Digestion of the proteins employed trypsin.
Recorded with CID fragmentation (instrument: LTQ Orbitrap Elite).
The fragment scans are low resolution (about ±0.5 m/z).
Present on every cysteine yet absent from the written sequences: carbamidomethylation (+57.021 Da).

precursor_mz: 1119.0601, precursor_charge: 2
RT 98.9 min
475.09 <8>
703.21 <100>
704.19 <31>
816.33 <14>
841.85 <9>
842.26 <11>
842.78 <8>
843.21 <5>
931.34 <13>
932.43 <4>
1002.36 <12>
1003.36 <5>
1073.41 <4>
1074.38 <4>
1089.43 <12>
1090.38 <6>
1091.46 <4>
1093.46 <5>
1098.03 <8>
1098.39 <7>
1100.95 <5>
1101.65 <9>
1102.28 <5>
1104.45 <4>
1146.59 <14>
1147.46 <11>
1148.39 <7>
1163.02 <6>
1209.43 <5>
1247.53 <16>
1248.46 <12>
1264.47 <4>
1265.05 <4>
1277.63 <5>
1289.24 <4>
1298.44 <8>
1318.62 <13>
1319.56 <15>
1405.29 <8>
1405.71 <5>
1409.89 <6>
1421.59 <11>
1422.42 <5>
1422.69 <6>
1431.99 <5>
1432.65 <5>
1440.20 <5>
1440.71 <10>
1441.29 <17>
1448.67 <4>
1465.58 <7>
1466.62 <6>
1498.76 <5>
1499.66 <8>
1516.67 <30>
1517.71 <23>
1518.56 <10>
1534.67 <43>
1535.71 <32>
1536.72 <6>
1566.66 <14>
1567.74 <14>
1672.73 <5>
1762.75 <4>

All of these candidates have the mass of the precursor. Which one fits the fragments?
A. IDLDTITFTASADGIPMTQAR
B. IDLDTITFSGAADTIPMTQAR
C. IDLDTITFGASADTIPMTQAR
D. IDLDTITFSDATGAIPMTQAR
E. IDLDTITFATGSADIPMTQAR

E; IDLDTITFATGSADIPMTQAR.

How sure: 99%
Fragment ions: 703.21 -> y6, 1534.67 -> b15, 1535.71 -> b15+i, 704.19 -> y6+i, 1516.67 -> b15-H2O, 1517.71 -> b15-H2O+i, 1247.53 -> y12, 1567.74 -> y15+i, 816.33 -> y7, 1146.59 -> y11, 1566.66 -> y15, 931.34 -> y8, 1318.62 -> y13, 1089.43 -> y10, 1002.36 -> y9, 1248.46 -> y12+i, 1421.59 -> b14, 1147.46 -> y11+i, 475.09 -> y4, 1465.58 -> y14, 1466.62 -> y14+i, 1090.38 -> y10+i, 1003.36 -> y9+i, 1422.42 -> b14+i, 1091.46 -> b10, 1448.67 -> y14-NH3, 1073.41 -> b10-H2O, 932.43 -> y8+i